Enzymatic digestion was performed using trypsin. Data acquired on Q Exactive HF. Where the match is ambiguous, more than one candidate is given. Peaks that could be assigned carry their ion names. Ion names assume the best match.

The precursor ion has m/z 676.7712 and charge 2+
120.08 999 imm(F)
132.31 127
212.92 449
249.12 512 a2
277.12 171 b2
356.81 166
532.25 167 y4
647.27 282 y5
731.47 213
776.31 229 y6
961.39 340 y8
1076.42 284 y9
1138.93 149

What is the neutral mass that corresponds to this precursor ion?
Multiplying (m/z − 1.00728) by 2 gives a neutral mass of 1351.528 Da.

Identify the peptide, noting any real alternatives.
1. FEDGQEDENNR: 0.99

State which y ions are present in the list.
y4, y5, y6, y8 and y9.

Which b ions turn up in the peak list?
b2.